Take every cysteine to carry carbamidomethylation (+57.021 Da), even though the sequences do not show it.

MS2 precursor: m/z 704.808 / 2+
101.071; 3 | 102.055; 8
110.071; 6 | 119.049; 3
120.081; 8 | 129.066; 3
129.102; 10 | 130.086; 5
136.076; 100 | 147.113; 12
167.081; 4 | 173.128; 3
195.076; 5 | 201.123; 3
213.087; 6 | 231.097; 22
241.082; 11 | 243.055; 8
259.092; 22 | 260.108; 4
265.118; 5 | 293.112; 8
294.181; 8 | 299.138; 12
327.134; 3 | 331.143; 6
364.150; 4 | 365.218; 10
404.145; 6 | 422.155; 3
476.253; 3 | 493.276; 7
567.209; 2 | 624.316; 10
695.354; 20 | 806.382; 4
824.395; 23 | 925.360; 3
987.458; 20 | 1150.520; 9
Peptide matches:
* EEYYEAMQAFK (confidence 99%)
Modifications: none
Formula: C64H89N13O21S
Calculated mass: 1407.6017 Da
Matched intensity: 90%
Bonds covered: 9 of 10
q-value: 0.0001
From protein: Serotransferrin (tfa, B8JL43)
Protein positions: 315-325
Organism: Danio rerio
Order not shown by the fragments: none
Matched peaks:
ion	m/z
Imm-Q	101.07
a1+	102.06
Imm-F	120.08
y1-H2O+	129.10
y1-NH3+	130.09
Imm-Y	136.08
y1+	147.11
a2+	231.10
b2-H2O+	241.08
b2+	259.09
int. MQ	260.11
int. EY-CO	265.12
int. EY	293.11
y2+	294.18
int. YY-CO	299.14
int. YY	327.13
int. AMQ	331.14
int. YEA	364.15
y3+	365.22
b3-H2O+	404.15
b3+	422.16
y4-NH3+	476.25
y4+	493.28
b4-H2O+	567.21
y5+	624.32
y6+	695.35
y7-H2O+	806.38
y7+	824.40
y8+	987.46
y9+	1150.52

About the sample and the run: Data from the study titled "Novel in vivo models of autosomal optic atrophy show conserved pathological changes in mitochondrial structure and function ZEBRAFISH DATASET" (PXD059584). The origin of the sample is Danio rerio. Sample conditions: material: larval heads. Proteins were proteolysed with trypsin. Acquisition was done on Q Exactive. Note that fragments of known charge are reported as if singly charged.